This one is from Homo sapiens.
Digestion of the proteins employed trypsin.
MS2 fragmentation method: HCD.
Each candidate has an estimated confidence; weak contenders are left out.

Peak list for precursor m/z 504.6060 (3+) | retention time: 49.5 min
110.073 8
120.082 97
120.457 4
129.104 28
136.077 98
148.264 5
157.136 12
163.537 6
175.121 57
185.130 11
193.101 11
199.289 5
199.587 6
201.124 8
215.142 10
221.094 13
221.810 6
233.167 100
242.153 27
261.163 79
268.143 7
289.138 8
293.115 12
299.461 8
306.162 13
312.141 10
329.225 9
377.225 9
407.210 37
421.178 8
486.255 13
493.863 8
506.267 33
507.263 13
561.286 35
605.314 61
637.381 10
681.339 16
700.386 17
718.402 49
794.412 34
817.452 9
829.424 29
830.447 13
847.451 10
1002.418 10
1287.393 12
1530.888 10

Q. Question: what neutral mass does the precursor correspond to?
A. By the relation M = (m/z − 1.00728) × 3, M is 1510.796 Da.

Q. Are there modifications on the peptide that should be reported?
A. No modifications to list.

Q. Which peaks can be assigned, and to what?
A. 120.08 [Imm-F] | 136.08 [Imm-Y] | 157.14 [internal LA-CO] | 175.12 [y1] | 185.13 [internal LA] | 193.10 [internal GY-CO] | 215.14 [internal LT] | 221.09 [internal GY] | 233.17 [a2] | 242.15 [internal LAG] | 261.16 [b2] | 289.14 [y2-NH3] | 293.12 [internal YE] | 306.16 [y2] | 407.21 [y3] | 421.18 [internal AGYE] | 486.26 [y4-H2O] | 605.31 [y5] | 700.39 [y6-H2O] | 718.40 [y6] | 794.41 [b7] | 829.42 [y7-H2O] | 847.45 [y7]

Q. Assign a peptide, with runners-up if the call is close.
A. LFLAGYELTPTMR 0.99

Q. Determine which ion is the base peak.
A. That peak, m/z 233.167, is a2: the first 2 residues (LF), charge 1+, minus CO.